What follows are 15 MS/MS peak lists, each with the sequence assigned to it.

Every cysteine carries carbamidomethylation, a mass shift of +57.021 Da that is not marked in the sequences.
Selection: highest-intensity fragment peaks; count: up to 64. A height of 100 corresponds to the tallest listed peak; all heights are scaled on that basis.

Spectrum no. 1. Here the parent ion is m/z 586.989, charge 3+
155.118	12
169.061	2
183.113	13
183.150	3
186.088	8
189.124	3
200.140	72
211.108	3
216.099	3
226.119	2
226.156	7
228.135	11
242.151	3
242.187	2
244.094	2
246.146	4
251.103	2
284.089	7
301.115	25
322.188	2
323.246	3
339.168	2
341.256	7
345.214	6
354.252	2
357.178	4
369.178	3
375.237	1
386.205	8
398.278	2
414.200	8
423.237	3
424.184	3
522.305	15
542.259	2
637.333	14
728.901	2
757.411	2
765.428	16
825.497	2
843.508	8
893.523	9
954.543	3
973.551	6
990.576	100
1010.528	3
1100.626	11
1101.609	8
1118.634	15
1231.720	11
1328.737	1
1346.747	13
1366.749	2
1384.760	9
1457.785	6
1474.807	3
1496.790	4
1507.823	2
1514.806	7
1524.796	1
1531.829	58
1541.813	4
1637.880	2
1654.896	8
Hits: {"NIGQDIQPKKDVTRF": "99%"}
Explained intensity: 78%
Bond coverage: 12 of 14
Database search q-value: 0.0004
Explained peaks:
- y(2) +RF, 322.188
- y(3) +T, 423.237
- y(4) +V, 522.305
- y(5) +D, 637.333
- y(6) +K, 765.428
- y(7) +K, 893.523
- y(8) +P, 990.576
- y(9) +Q, 1118.634
- y(10) +I, 1231.720
- y(11) +D, 1346.747
- y(12) +Q, 1474.807
- y(13) +G, 1531.829
- b(2) +NI, 228.135
- y(8)-NH3, 973.551
- y(9)-H2O, 1100.626
- y(9)-NH3, 1101.609
- y(11)-H2O, 1328.737
- y(12)-NH3, 1457.785
- y(12)-H2O++, 728.901
- y(13)-NH3, 1514.806
- y(13)-H2O++, 757.411
- b(2)-NH3, 211.108
- a(2), 200.140
- internal-GQ, 186.088
- internal-QD-CO, 216.099
- internal-QP, 226.119
- internal-PK, 226.156
- internal-IQ, 242.151
- internal-QD, 244.094
- internal-GQD, 301.115
- internal-PKK, 354.252
- internal-QDI, 357.178
- internal-IGQD, 414.200

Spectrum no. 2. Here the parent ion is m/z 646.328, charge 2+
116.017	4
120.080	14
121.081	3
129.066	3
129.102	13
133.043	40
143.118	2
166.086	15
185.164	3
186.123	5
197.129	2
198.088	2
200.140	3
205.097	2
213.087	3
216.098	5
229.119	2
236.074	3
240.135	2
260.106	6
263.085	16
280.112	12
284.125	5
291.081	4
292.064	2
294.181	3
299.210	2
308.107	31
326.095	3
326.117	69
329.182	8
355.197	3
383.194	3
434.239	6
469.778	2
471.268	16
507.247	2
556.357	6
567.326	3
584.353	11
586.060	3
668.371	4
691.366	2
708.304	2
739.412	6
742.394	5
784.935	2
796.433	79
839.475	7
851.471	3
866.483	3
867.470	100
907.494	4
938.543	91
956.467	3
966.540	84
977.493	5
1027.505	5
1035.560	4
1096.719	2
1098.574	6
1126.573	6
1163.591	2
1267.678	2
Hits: {"GASVRLPDAVCF": "99%"}
Explained intensity: 80%
Bond coverage: 9 of 11
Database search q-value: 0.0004
Explained peaks:
- y(1) +F, 166.086
- y(2) +C, 326.117
- y(6), 708.304
- y(8) +RL, 977.493
- y(10) +SV, 1163.591
- b(2) +GA, 129.066
- b(3) +S, 216.098
- b(5) +VR, 471.268
- b(6) +L, 584.353
- b(8) +PD, 796.433
- b(9) +A, 867.470
- b(9)++, 434.239
- b(10) +V, 966.540
- b(11) +C, 1126.573
- y(2)-H2O, 308.107
- b(3)-H2O, 198.088
- b(6)-NH3, 567.326
- a(6), 556.357
- a(9), 839.475
- a(10), 938.543
- a(11), 1098.574
- internal-PD, 213.087
- internal-VC, 260.106
- internal-PDA, 284.125
- internal-PDAV, 383.194
- F immonium, 120.080
- C(cam) immonium, 133.043

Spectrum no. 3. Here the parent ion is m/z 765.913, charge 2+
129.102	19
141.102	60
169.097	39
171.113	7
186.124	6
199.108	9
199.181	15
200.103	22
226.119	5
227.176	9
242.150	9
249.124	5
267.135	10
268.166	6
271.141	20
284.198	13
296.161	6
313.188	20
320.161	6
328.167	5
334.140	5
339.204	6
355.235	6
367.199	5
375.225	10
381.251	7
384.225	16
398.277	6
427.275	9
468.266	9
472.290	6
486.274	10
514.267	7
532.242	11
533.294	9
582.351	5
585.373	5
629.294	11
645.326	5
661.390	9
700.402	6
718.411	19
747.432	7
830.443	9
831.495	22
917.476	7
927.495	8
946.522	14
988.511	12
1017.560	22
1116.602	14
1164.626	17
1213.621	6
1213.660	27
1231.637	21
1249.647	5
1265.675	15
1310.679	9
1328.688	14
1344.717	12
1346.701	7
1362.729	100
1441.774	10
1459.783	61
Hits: {"APPTFADLGKSAKDL": "99%"}
Explained intensity: 59%
Bond coverage: 11 of 14
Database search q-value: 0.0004
Explained peaks:
- y(3) +KDL, 375.225
- y(5) +SA, 533.294
- y(6) +K, 661.390
- y(7) +G, 718.411
- y(8) +L, 831.495
- y(9) +D, 946.522
- y(10) +A, 1017.560
- y(11) +F, 1164.626
- y(12) +T, 1265.675
- y(13) +P, 1362.729
- y(14) +P, 1459.783
- b(2) +AP, 169.097
- b(4) +PT, 367.199
- b(5) +F, 514.267
- y(7)-H2O, 700.402
- y(13)-H2O, 1344.717
- y(14)-H2O, 1441.774
- a(2), 141.102
- a(4), 339.204
- a(5), 486.274
- internal-LG, 171.113
- internal-GK, 186.124
- internal-PT, 199.108
- internal-TF, 249.124
- internal-PPT, 296.161
- internal-TFA, 320.161
- internal-FAD, 334.140
- internal-PTFAD, 532.242
- internal-PPTFAD, 629.294
- internal-PTFADL, 645.326

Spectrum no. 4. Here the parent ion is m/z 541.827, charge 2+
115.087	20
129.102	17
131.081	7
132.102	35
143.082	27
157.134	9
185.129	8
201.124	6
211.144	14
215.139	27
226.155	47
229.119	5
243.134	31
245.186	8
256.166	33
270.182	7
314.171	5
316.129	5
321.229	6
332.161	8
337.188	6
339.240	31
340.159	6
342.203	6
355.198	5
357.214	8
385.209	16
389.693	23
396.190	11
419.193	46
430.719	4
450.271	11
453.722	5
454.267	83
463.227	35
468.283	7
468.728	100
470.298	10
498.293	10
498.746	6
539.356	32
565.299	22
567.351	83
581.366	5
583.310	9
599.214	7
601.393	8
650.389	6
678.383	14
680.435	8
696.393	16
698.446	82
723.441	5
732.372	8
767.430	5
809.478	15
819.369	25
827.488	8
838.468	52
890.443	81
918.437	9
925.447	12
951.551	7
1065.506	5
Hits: {"AALEPKIDIL": "99%"}
Explained intensity: 44%
Bond coverage: 7 of 9
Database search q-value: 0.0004
Explained peaks:
- y(1) +L, 132.102
- y(2) +I, 245.186
- y(5) +KID, 601.393
- y(6) +P, 698.446
- y(7) +E, 827.488
- b(2) +AA, 143.082
- b(3) +L, 256.166
- b(4) +E, 385.209
- b(7) +PKI, 723.441
- b(8) +D, 838.468
- b(9) +I, 951.551
- y(3)-H2O, 342.203
- y(6)-H2O, 680.435
- y(7)-H2O, 809.478
- a(2), 115.087
- a(4), 357.214
- internal-ALE, 314.171
- internal-EPK-H2O, 337.188
- internal-PKI, 339.240
- internal-EPK, 355.198
- internal-PKID, 454.267
- internal-LEPK, 468.283
- internal-KIDI, 470.298
- internal-PKIDI, 567.351

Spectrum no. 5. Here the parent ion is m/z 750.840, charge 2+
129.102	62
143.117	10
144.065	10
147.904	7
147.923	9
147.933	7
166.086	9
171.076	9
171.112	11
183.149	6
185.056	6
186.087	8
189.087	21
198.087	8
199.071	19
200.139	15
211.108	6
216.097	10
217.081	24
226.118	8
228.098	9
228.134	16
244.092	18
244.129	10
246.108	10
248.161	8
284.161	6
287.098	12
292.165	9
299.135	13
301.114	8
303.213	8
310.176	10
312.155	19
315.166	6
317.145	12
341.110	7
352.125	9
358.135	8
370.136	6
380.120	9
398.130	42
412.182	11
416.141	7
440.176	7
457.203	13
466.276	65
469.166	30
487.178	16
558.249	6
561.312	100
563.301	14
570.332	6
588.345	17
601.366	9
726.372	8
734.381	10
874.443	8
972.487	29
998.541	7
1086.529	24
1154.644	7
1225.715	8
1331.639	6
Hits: {"DTLNEDSYKDSTL": "90%"}
Explained intensity: 11%
Bond coverage: 3 of 12
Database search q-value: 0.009
Explained peaks:
- y(5), 563.301
- y(6) +Y, 726.372
- b(2) +DT, 217.081
- b(2)-H2O, 199.071
- b(3)-H2O, 312.155
- a(2), 189.087

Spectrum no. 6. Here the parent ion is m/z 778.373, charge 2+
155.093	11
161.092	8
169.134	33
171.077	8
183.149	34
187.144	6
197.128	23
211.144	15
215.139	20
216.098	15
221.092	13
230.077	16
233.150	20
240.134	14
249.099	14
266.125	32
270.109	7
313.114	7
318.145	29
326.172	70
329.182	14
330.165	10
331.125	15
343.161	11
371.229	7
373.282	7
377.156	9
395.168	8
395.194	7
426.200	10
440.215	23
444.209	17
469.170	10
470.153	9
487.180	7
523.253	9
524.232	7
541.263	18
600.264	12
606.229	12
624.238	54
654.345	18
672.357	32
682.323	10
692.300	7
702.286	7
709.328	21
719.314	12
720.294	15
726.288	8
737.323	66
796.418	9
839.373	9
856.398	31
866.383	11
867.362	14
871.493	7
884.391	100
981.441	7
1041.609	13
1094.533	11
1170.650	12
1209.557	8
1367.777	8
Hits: {"HQENDLFPIDNTL": "99%"}
Explained intensity: 71%
Bond coverage: 9 of 12
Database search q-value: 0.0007
Explained peaks:
- y(2) +TL, 233.150
- y(6), 672.357
- b(2) +HQ, 266.125
- b(3) +E, 395.168
- b(5) +ND, 624.238
- b(6) +L, 737.323
- b(7) +F, 884.391
- b(8) +P, 981.441
- b(9) +I, 1094.533
- b(10) +D, 1209.557
- y(2)-H2O, 215.139
- y(3)-H2O, 329.182
- y(3)-NH3, 330.165
- y(4)-H2O, 444.209
- y(6)-H2O, 654.345
- b(2)-NH3, 249.099
- b(3)-H2O, 377.156
- b(5)-H2O, 606.229
- b(6)-H2O, 719.314
- b(6)-NH3, 720.294
- b(7)-H2O, 866.383
- b(7)-NH3, 867.362
- a(6), 709.328
- a(7), 856.398
- internal-PI-CO, 183.149
- internal-PI, 211.144
- internal-NT, 216.098
- internal-ND, 230.077
- internal-DNT-H2O, 313.114
- internal-PID, 326.172
- internal-DNT, 331.125
- internal-NDL, 343.161
- internal-PIDN, 440.215
- internal-QEND, 487.180
- internal-PIDNT, 541.263

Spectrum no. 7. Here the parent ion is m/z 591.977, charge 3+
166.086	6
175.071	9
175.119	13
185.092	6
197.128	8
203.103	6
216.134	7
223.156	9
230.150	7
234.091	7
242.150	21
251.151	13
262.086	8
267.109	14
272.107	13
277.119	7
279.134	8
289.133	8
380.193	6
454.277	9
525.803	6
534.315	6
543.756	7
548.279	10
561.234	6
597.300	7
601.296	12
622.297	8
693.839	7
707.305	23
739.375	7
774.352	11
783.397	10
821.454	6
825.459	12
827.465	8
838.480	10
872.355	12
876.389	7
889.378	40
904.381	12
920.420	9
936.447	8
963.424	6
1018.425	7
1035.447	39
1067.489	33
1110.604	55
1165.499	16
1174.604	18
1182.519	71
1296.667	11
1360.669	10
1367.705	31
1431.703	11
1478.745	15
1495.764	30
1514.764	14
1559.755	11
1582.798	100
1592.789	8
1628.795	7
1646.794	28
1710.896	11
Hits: {"KCTTTDTKKIHEAQL": "90%"}
Explained intensity: 15%
Bond coverage: 5 of 14
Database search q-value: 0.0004
Explained peaks:
- y(5), 597.300
- y(7) +KI, 838.480
- y(9)++ +TK, 534.315
- b(2) +KC, 289.133
- b(6), 707.305
- b(8) +TK, 936.447
- b(13), 1514.764
- y(2)-H2O, 242.150
- y(7)-NH3, 821.454
- y(9)-NH3++, 525.803
- y(14)-NH3, 1628.795
- b(2)-NH3, 272.107
- b(11)-H2O, 1296.667

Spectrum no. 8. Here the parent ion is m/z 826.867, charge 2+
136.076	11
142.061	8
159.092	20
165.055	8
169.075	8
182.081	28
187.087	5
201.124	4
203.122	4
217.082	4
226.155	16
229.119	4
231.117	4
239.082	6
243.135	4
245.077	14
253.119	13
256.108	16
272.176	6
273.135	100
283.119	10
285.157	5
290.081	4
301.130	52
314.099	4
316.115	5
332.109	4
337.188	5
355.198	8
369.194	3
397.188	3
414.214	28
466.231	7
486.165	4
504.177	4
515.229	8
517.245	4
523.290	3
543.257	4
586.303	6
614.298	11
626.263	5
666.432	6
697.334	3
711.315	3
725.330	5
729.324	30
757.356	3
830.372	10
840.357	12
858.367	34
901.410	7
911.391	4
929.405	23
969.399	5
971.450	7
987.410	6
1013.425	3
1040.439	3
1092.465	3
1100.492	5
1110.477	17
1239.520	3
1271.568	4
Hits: {"NWIEPKECVDEAY": "99%"}
Explained intensity: 63%
Bond coverage: 7 of 12
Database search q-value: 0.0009
Explained peaks:
- y(1) +Y, 182.081
- y(2) +A, 253.119
- y(8), 1013.425
- y(9) +P, 1110.477
- y(10) +E, 1239.520
- b(2) +NW, 301.130
- b(3) +I, 414.214
- b(4) +E, 543.257
- b(10), 1271.568
- y(9)-H2O, 1092.465
- b(2)-H2O, 283.119
- b(3)-NH3, 397.188
- a(2), 273.135
- internal-DE-CO, 217.082
- internal-PK, 226.155
- internal-IE, 243.135
- internal-DE, 245.077
- internal-EC, 290.081
- internal-DEA, 316.115
- internal-EPK-H2O, 337.188
- internal-EPK, 355.198
- internal-ECVD, 504.177
- internal-PKEC, 515.229
- internal-KECV, 517.245
- internal-PKECV, 614.298
- internal-PKECVD, 729.324
- Y immonium, 136.076
- W immonium, 159.092

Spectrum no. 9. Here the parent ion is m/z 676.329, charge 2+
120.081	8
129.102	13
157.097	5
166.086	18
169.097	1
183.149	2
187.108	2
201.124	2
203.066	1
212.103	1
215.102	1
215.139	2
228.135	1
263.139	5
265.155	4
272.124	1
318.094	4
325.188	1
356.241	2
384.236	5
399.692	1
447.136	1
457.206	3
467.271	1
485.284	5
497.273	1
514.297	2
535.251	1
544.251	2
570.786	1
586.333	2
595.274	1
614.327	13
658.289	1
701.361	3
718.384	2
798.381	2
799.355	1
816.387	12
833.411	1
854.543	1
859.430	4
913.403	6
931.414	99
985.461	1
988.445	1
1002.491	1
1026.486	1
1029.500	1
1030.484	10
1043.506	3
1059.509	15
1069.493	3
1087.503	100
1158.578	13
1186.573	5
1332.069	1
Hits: {"RNLTESDDVGVF": "99%"}
Explained intensity: 91%
Bond coverage: 9 of 11
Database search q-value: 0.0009
Explained peaks:
- y(1) +F, 166.086
- y(2) +V, 265.155
- b(3) +RNL, 384.236
- b(4) +T, 485.284
- b(5) +E, 614.327
- b(6) +S, 701.361
- b(7) +D, 816.387
- b(8) +D, 931.414
- b(9) +V, 1030.484
- b(10) +G, 1087.503
- b(10)++, 544.251
- b(11) +V, 1186.573
- b(4)-H2O, 467.271
- b(7)-H2O, 798.381
- b(7)-NH3, 799.355
- b(7)-H2O++, 399.692
- b(8)-H2O, 913.403
- b(8)-H2O++, 457.206
- b(10)-H2O, 1069.493
- b(10)-H2O++, 535.251
- a(3), 356.241
- a(5), 586.333
- a(9), 1002.491
- a(10), 1059.509
- a(11), 1158.578
- internal-VG-CO, 129.102
- internal-VG, 157.097
- internal-DV-CO, 187.108
- internal-SD, 203.066
- internal-DV, 215.102
- internal-LT, 215.139
- internal-NL, 228.135
- internal-DVG, 272.124
- internal-SDD, 318.094
- internal-ESDD, 447.136
- F immonium, 120.081

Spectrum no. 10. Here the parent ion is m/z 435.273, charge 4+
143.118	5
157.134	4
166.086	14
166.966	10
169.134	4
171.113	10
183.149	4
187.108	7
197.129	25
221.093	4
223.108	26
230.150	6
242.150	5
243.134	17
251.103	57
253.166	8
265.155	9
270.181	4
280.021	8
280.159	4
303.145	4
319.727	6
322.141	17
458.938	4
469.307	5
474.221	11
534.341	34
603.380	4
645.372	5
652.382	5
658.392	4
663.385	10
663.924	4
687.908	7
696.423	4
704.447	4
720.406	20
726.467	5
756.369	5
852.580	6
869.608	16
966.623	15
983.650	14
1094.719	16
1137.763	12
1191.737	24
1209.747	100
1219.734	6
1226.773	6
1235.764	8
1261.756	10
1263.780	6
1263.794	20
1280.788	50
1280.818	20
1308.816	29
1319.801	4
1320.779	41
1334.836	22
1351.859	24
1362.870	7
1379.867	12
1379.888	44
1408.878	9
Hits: {"RLIVRITNKDVVAQL": "99%"}
Explained intensity: 28%
Bond coverage: 7 of 14
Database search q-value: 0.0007
Explained peaks:
- b(5)++, 319.727
- b(7) +IT, 852.580
- b(8) +N, 966.623
- b(9) +K, 1094.719
- b(10) +D, 1209.747
- b(11) +V, 1308.816
- b(12)++ +V, 704.447
- y(2)-H2O, 242.150
- y(2)-NH3, 243.134
- b(2)-NH3, 253.166
- b(10)-H2O, 1191.737
- a(11), 1280.818
- internal-VVA, 270.181

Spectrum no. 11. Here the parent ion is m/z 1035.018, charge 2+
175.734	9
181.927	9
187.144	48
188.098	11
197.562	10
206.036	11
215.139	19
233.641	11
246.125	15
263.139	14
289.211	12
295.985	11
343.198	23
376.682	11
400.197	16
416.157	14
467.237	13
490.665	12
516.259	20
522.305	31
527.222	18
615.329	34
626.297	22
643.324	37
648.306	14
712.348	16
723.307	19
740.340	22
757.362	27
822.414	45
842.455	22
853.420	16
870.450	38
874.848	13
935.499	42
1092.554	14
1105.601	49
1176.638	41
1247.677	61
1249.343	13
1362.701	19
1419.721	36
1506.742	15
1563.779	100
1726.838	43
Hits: {"TIQYGSGDAAGILGQDTVRF": "99%"}
Explained intensity: 55%
Bond coverage: 12 of 19
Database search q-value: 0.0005
Explained peaks:
- y(4), 522.305
- y(7) +GQD, 822.414
- y(8) +L, 935.499
- y(10) +GI, 1105.601
- y(11) +A, 1176.638
- y(12) +A, 1247.677
- y(13) +D, 1362.701
- y(14) +G, 1419.721
- y(15) +S, 1506.742
- y(16) +G, 1563.779
- y(17) +Y, 1726.838
- b(2) +TI, 215.139
- b(3) +Q, 343.198
- y(12)-H2O++, 615.329
- a(2), 187.144

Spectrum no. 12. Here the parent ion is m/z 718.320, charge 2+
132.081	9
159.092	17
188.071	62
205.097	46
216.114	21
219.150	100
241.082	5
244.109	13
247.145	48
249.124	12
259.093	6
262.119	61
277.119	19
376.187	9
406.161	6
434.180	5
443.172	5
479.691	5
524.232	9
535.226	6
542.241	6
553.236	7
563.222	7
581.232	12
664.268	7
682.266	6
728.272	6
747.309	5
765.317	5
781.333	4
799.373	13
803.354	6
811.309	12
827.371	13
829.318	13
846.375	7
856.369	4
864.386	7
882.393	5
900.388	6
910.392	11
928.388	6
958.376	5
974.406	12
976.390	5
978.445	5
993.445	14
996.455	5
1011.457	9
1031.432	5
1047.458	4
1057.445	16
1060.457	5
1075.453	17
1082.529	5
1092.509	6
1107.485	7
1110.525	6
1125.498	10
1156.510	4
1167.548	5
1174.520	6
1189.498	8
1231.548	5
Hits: {"VFEEQGHM[Oxidation]TVGW": "99%"}
Explained intensity: 62%
Bond coverage: 8 of 11
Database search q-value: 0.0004
Explained peaks:
- y(1) +W, 205.097
- y(2) +G, 262.119
- y(7), 803.354
- y(9) +EQ, 1060.457
- y(10) +E, 1189.498
- b(2) +VF, 247.145
- b(3) +E, 376.187
- b(7), 827.371
- b(8) +M[Oxidation], 974.406
- b(9) +T, 1075.453
- b(10) +V, 1174.520
- b(11) +G, 1231.548
- y(2)-H2O, 244.109
- y(9)-CH4SO, 996.455
- y(10)-CH4SO, 1125.498
- b(9)-CH4SO, 1011.457
- b(9)-H2O, 1057.445
- b(10)-CH4SO, 1110.525
- b(10)-H2O, 1156.510
- b(11)-CH4SO, 1167.548
- a(2), 219.150
- a(7), 799.373
- a(9), 1047.458
- internal-EE-H2O, 241.082
- internal-FE-CO, 249.124
- internal-EE, 259.093
- internal-FE, 277.119
- internal-FEE, 406.161
- internal-GHM[Oxidation]T, 443.172
- W immonium, 159.092

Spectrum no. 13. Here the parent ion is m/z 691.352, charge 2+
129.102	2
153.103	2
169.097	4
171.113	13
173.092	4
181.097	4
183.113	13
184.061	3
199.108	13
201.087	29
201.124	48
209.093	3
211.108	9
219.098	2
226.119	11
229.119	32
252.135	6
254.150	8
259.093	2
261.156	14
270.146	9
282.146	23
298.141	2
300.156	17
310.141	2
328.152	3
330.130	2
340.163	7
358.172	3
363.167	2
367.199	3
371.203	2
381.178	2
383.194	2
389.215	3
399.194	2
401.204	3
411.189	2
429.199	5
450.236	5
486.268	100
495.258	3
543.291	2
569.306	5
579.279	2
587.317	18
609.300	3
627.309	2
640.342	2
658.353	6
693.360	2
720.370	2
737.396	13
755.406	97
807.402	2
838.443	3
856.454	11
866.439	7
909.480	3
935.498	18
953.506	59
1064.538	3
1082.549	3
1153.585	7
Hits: {"EVAEPTPATPQNK": "99%"}
Explained intensity: 90%
Bond coverage: 10 of 12
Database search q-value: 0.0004
Explained peaks:
- y(2) +NK, 261.156
- y(3) +Q, 389.215
- y(4) +P, 486.268
- y(5) +T, 587.317
- y(6) +A, 658.353
- y(7) +P, 755.406
- y(8) +T, 856.454
- y(9) +P, 953.506
- y(10) +E, 1082.549
- y(11) +A, 1153.585
- b(2) +EV, 229.119
- b(3) +A, 300.156
- b(4) +E, 429.199
- y(1)-H2O, 129.102
- y(3)-H2O, 371.203
- y(5)-H2O, 569.306
- y(6)-H2O, 640.342
- y(7)-H2O, 737.396
- y(8)-H2O, 838.443
- y(9)-H2O, 935.498
- y(10)-H2O, 1064.538
- b(2)-H2O, 211.108
- b(3)-H2O, 282.146
- b(4)-H2O, 411.189
- a(2), 201.124
- a(4), 401.204
- internal-PA, 169.097
- internal-VA, 171.113
- internal-AT, 173.092
- internal-PT-H2O, 181.097
- internal-PT, 199.108
- internal-AE, 201.087
- internal-PQ, 226.119
- internal-TPA-H2O, 252.135
- internal-TPA, 270.146
- internal-AEP, 298.141
- internal-EPT-H2O, 310.141
- internal-EPT, 328.152
- internal-PQN, 340.163
- internal-PTPA, 367.199
- internal-PATPQ, 495.258
- internal-PATPQN, 609.300

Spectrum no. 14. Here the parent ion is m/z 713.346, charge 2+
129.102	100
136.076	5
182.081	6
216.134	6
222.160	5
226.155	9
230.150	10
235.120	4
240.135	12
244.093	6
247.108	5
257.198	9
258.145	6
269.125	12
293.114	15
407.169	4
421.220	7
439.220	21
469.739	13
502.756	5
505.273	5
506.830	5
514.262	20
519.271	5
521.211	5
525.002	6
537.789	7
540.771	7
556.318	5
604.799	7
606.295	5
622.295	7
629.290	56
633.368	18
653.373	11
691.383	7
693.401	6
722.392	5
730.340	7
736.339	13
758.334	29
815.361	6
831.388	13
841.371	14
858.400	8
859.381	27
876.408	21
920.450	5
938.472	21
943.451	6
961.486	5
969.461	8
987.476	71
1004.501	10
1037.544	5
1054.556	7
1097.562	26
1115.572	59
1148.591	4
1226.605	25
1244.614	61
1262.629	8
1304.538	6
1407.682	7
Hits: {"ERLDDETKKEY": "99%"}
Explained intensity: 56%
Bond coverage: 7 of 10
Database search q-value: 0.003
Explained peaks:
- y(1) +Y, 182.081
- y(3) +KE, 439.220
- b(4), 514.262
- b(5) +D, 629.290
- b(6) +E, 758.334
- b(7) +T, 859.381
- b(8) +K, 987.476
- b(9) +K, 1115.572
- b(10) +E, 1244.614
- y(2)-H2O, 293.114
- b(2)-NH3, 269.125
- b(7)-H2O, 841.371
- b(8)-H2O, 969.461
- b(9)-H2O, 1097.562
- b(10)-H2O, 1226.605
- a(6), 730.340
- a(7), 831.388
- internal-TK, 230.150
- internal-KE-H2O, 240.135
- internal-KK, 257.198
- internal-KE, 258.145
- Y immonium, 136.076

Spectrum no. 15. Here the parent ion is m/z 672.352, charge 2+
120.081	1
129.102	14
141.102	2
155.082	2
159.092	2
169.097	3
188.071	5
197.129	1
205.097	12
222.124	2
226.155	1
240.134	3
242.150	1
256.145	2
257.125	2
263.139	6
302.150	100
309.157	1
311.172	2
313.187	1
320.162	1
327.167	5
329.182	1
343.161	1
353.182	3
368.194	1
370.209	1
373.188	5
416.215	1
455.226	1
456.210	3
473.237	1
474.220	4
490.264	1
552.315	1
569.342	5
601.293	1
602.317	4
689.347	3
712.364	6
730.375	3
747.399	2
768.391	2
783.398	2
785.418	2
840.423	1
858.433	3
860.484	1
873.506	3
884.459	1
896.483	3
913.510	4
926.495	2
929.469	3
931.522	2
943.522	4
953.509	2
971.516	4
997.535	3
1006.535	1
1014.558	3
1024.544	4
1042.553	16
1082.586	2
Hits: {"[Acetyl]-SKSEKQQLAPW": "99%"}
Explained intensity: 68%
Bond coverage: 7 of 10
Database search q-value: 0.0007
Explained peaks:
- y(1) +W, 205.097
- y(2) +P, 302.150
- y(3) +A, 373.188
- b(4), 474.220
- b(5) +K, 602.317
- b(6) +Q, 730.375
- b(7) +Q, 858.433
- b(8) +L, 971.516
- b(9) +A, 1042.553
- b(2)-H2O, 240.134
- b(3)-H2O, 327.167
- b(4)-H2O, 456.210
- b(6)-H2O, 712.364
- b(7)-H2O, 840.423
- b(8)-H2O, 953.509
- b(9)-H2O, 1024.544
- a(8), 943.522
- a(9), 1014.558
- internal-AP-CO, 141.102
- internal-AP, 169.097
- internal-QL, 242.150
- internal-QQ, 257.125
- internal-QLA, 313.187
- internal-QQL, 370.209
- internal-SEKQ, 473.237
- W immonium, 159.092

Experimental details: Species sampled: Caenorhabditis elegans. Enzyme: chymotrypsin.